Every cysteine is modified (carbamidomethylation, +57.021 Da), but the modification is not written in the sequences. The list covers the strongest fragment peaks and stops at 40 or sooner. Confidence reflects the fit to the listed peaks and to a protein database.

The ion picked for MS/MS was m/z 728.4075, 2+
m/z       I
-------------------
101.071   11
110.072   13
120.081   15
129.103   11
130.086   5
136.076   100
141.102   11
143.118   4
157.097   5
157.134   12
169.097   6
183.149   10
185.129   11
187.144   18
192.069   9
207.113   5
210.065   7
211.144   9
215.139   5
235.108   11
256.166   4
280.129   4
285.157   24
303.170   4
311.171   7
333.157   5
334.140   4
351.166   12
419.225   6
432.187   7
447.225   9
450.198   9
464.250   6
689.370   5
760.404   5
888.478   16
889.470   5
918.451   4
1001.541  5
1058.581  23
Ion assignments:
689.370,y6+
760.404,y7+
888.478,y9+
1001.541,y10+
1058.581,y11+
157.097,b2+
285.157,b3+
129.103,a2+
101.071,Q immonium
Suggested sequence: VGQIGLGAAGVAICR(me)
Certainty: 85%
Could also be: something unlisted [15%]
Mods: methylation on R15 | Molecular formula: C62H110N20O18S | Matched intensity: 23% | Backbone bonds with an ion: 7 of 14 | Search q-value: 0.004 | Measured neutral mass: 1454.800 Da | Order taken from the database: V1-G2, G7-A8, G10-R15

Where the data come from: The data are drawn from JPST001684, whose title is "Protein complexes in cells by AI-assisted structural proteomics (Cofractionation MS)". Organism(s): Bacillus subtilis subsp. subtilis str. 168. Experimental condition: strain: 168. The digestion used trypsin. Acquisition instrument: Q Exactive.